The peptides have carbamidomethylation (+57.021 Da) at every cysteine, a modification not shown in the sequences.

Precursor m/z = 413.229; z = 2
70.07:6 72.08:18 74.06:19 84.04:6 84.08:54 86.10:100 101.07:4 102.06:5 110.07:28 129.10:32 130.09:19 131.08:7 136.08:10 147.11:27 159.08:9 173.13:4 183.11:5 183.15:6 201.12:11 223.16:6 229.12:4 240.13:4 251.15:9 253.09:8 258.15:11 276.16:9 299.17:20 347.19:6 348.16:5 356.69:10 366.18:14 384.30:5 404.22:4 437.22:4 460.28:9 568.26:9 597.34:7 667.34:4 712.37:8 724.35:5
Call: LDHLAEK
Confidence: very strong
Other contenders: n/a
Mods: none
Cleavages seen: 6 of 6
Observed mass: 824.443 Da
Explained peaks:
ion	m/z
y1	147.11
y2	276.16
y3	347.19
y4	460.28
y5	597.34
y5 2+	299.17
y6	712.37
y6 2+	356.69
b2	229.12
b3	366.18
b4 2+	240.13
y1-H2O	129.10
y1-NH3	130.09
y2-H2O	258.15
b3-H2O	348.16
a2	201.12
prec-H2O 2+	404.22
internal HL-CO	223.16
internal HL	251.15
internal DH	253.09
internal DHLA	437.22
imm E-H2O	84.04
imm K-NH3	84.08
imm L/I	86.10
imm E	102.06
imm H	110.07

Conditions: This sample is of Mus musculus origin. Sample details: material: brain tryptic digest; dose: 500 ng peptide injected. Protease used: trypsin. The measurements used Q Exactive as the mass spectrometer and HCD for fragmentation.